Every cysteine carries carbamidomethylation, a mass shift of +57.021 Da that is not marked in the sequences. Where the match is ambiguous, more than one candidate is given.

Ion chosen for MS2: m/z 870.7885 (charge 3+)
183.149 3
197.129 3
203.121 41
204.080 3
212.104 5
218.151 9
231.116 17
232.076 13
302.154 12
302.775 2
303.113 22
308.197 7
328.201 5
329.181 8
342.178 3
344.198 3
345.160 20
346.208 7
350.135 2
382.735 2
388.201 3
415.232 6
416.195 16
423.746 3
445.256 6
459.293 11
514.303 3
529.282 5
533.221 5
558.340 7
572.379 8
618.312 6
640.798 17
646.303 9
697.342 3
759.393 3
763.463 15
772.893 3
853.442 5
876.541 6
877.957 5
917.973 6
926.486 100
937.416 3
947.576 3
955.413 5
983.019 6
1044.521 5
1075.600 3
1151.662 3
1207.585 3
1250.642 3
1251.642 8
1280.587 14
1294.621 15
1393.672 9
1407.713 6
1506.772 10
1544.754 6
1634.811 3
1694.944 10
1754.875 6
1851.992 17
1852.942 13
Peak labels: 218.151 [y2] | 346.208 [y3] | 459.293 [y4] | 572.379 [y5] | 1044.521 [y9] | 1207.585 [y10] | 1294.621 [y11] | 1407.713 [y12] | 1544.754 [y13] | 772.893 [y13²⁺] | 1754.875 [y15] | 877.957 [y15²⁺] | 1851.992 [y16] | 926.486 [y16²⁺] | 983.019 [y17²⁺] | 231.116 [b2] | 302.154 [b3] | 533.221 [b5] | 646.303 [b6] | 759.393 [b7] | 329.181 [y3-NH3] | 917.973 [y16-NH3²⁺] | 203.121 [a2] | 618.312 [a6] | 204.080 [internal AC-CO] | 232.076 [internal AC] | 303.113 [internal ACA] | 308.197 [internal IPP] | 345.160 [internal CAL] | 416.195 [internal ACAL] | 445.256 [internal PPLH] | 558.340 [internal PPLHL]
Likeliest peptide: MVACALIPPLHLSYNENDILQAK
Estimated confidence: 99%
Elemental formula: C116H188N30O34S2
Calculated monoisotopic mass: 2609.3346 Da
Share of listed intensity explained: 69%
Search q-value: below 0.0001
Protein's organism: Drosophila melanogaster
Observed mass: 2609.344 Da
Order not shown by the fragments: M1-V2, C4-A5, P9-L10, N15-D18, A22-K23

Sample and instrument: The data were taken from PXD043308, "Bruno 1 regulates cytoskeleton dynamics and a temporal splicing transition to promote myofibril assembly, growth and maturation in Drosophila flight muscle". The origin of the sample is Drosophila melanogaster. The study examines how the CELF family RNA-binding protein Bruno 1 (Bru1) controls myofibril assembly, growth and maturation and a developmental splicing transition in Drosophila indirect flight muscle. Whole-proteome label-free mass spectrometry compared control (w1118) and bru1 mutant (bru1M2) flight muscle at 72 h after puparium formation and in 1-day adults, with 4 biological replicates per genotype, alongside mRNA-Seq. Recorded for this sample: material: flight muscle. The digestion used trypsin. How were the spectra acquired? On Q Exactive HF, using HCD.